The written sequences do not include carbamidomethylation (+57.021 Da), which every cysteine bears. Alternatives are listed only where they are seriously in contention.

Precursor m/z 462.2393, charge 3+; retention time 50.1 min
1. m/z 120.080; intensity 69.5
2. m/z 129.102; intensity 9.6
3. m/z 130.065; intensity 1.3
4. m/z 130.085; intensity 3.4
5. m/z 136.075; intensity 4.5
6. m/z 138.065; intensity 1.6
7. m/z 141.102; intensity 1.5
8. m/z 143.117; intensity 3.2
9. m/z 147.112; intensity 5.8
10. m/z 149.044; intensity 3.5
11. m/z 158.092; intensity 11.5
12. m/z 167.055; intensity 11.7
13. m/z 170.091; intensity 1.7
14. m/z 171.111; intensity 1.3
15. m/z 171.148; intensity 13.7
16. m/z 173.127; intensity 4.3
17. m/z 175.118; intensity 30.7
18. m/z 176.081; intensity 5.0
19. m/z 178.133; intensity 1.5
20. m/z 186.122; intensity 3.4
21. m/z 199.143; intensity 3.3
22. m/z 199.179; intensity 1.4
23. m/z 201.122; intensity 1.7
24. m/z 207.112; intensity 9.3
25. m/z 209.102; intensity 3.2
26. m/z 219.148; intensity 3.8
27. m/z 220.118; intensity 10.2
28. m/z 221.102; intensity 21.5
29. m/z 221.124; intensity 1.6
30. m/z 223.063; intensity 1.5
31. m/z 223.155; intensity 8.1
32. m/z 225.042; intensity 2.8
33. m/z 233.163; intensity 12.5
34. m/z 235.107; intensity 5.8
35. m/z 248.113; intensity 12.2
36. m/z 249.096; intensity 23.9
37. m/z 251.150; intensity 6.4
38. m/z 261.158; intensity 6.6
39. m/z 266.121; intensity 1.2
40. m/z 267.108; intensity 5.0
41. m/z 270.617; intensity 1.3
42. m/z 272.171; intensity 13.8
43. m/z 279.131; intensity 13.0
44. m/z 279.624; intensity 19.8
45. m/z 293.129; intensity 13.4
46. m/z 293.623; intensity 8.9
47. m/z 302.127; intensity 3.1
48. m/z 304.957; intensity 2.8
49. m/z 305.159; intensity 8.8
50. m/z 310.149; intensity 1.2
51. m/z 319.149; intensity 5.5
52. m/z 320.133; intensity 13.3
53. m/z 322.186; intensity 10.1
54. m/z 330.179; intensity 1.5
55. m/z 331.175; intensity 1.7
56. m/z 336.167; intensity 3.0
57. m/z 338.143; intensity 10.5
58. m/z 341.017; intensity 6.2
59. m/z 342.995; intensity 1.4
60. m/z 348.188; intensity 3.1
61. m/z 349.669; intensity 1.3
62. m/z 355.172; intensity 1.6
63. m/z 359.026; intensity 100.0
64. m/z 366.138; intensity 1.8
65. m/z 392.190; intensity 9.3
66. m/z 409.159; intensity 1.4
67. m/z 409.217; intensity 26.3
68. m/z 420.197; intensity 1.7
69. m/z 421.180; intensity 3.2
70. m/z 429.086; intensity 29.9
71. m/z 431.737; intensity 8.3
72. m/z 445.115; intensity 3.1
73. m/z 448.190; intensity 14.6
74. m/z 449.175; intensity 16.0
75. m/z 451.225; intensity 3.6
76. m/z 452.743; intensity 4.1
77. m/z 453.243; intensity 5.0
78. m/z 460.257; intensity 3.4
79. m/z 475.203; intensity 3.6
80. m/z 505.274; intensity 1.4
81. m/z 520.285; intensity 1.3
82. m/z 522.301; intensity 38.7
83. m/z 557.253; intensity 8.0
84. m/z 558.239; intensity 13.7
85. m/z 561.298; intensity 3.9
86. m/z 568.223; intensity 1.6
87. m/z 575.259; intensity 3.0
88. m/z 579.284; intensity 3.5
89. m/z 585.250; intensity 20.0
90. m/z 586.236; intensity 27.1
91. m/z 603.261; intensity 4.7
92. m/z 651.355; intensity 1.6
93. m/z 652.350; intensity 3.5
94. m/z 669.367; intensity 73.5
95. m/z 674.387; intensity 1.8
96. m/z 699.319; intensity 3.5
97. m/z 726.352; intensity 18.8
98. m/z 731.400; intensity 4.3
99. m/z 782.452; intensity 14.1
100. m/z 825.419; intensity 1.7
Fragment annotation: y1+ = 175.118, y2+ = 322.186, y3+ = 409.217, y4+ = 522.301, y5+ = 669.367, y6+ = 782.452, y7++ = 460.257, b2+ = 266.121, b5+ = 603.261, y1-NH3+ = 158.092, y2-NH3+ = 305.159, y3-NH3+ = 392.190, y4-NH3+ = 505.274, y5-H2O+ = 651.355, b2-H2O+ = 248.113, b2-NH3+ = 249.096, b3-H2O+ = 319.149, b3-NH3+ = 320.133, b4-H2O+ = 448.190, b4-NH3+ = 449.175, b5-H2O+ = 585.250, b5-NH3+ = 586.236, b5-H2O++ = 293.129, b5-NH3++ = 293.623, b6-NH3+ = 699.319, b6-H2O++ = 349.669, int LS-CO = 173.127, int LS = 201.122, int SF-CO = 207.112, int HA = 209.102, int HI-CO = 223.155, int IF-CO = 233.163, int SF = 235.107, int HI = 251.150, int IF = 261.158, int EH = 267.108, int FLS-H2O = 330.179, int HAE = 338.143, int FLS = 348.188, int AEHI = 451.225, int HAEH = 475.203, imm. F = 120.080
Potential peptides:
#1 QHAEHIFLSFR [confident, 99%]
PTMs: none; Calculated mass: 1383.7048 Da; Precursor mass error: -6.3 ppm; Matched intensity: 57%; From protein: Exportin-4 (Xpo4, Q9ESJ0); Location: 35-45; Order not fixed by the main ion series: Q1-H2, A3-E4

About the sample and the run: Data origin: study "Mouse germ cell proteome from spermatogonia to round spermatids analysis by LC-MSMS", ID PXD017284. The specimen is from Mus musculus. The sample: material: male germ cells; fraction: fraction 4. Proteolytic enzyme: trypsin. Fragmentation by HCD; spectra measured on Q Exactive HF.